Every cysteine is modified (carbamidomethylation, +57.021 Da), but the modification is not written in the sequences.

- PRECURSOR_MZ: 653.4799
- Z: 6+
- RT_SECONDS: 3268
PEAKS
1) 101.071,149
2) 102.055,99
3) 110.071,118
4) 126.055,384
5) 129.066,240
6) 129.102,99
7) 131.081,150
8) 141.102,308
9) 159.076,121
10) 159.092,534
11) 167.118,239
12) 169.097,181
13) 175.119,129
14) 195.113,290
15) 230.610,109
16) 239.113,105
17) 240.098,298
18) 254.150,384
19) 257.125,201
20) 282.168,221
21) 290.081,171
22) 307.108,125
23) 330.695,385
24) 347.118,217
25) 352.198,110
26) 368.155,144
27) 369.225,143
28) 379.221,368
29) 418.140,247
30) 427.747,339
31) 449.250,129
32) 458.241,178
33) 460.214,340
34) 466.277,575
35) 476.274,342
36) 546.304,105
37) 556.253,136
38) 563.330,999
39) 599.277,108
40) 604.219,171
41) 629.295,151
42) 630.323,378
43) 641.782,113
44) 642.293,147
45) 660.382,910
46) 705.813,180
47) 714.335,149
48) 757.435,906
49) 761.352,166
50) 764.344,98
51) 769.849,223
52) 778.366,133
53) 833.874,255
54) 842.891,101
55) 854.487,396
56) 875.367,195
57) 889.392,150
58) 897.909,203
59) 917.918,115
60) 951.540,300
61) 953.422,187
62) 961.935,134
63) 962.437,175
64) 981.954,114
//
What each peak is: 175.119 y1 | 369.225 y3 | 466.277 y4 | 563.330 y5 | 282.168 y5 2+ | 660.382 y6 | 330.695 y6 2+ | 757.435 y7 | 379.221 y7 2+ | 854.487 y8 | 427.747 y8 2+ | 951.540 y9 | 476.274 y9 2+ | 159.076 b2 | 458.241 b4 | 875.367 b7 | 833.874 b15 2+ | 352.198 y3-NH3 | 449.250 y4-NH3 | 546.304 y5-NH3 | 254.150 b3-H2O | 131.081 a2 | 141.102 int PA-CO | 167.118 int PP-CO | 169.097 int PA | 195.113 int PP | 257.125 int QQ | 290.081 int CE | 347.118 int WC | 418.140 int CEQ | 604.219 int WCEQ | 101.071 Q immonium | 102.055 E immonium | 110.071 H immonium | 159.092 W immonium
Peptide call: GTIWCEQPAPSSSHQHQHQQQQQQQPPPPPPPPR
How sure: 0.90
Modified residues: only the fixed ones
Formula: C169H251N55O52S
Monoisotopic mass: 3914.8408 Da
Error: -1.3 ppm
Explained intensity: 68%
Bond coverage: 12 of 33
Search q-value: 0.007
From protein: Testis specific basic protein (Tsbp1, Q3V0M8)
Location: 247-280
Protein's organism: Mus musculus
Order not shown by the fragments: G1-T2, I3-W4, C5-Q7, P8-Q15, H16-Q25

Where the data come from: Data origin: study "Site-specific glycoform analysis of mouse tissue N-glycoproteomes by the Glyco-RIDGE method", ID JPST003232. The sample was prepared from Mus musculus. Sample conditions: material: testis. Protein cleavage by trypsin. The measurements were made on LTQ Orbitrap Velos.